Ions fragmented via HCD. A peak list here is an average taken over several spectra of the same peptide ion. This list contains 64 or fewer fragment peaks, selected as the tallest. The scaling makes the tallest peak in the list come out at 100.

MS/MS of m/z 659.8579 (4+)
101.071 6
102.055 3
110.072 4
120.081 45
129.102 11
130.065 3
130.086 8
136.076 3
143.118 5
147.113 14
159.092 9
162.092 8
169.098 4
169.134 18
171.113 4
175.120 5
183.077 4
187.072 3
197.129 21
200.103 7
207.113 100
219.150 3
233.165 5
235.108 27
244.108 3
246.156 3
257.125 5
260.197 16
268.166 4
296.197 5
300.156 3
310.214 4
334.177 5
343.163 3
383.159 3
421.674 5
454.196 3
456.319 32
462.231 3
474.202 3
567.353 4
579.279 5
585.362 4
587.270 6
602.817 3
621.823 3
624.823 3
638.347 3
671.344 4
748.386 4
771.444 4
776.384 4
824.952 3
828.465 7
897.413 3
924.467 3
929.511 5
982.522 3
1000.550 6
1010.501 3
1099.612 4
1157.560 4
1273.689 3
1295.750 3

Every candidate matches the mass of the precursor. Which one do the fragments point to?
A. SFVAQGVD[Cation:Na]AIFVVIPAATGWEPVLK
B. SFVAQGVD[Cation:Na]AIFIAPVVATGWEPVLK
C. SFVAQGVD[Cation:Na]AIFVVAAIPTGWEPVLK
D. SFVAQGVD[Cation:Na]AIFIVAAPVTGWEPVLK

Choice B (SFVAQGVD[Cation:Na]AIFIAPVVATGWEPVLK). Matched b and y ions per candidate: 13 for A, 15 for B, 12 for C and 12 for D.

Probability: 0.99
Annotated peaks:
  147.113 y_1
  260.197 y_2
  456.319 y_4
  585.362 y_5
  771.444 y_6
  828.465 y_7
  929.511 y_8
  1000.550 y_9
  1099.612 y_10
  1295.750 y_12
  235.108 b_2
  334.177 b_3
  897.413 b_9
  1010.501 b_10
  1157.560 b_11
  129.102 y_1-H2O
  130.086 y_1-NH3
  567.353 y_5-H2O
  671.344 b_7-H2O
  207.113 a_2
  143.118 VA-CO internal
  169.098 AP internal
  169.134 PV-CO internal
  171.113 VA internal
  197.129 PV internal
  200.103 AQ internal
  244.108 GW internal
  257.125 AQG internal
  268.166 APV internal
  296.197 PVV internal
  310.214 PVL internal
  474.202 TGWE internal
  101.071 Q immonium
  102.055 E immonium
  120.081 F immonium
  159.092 W immonium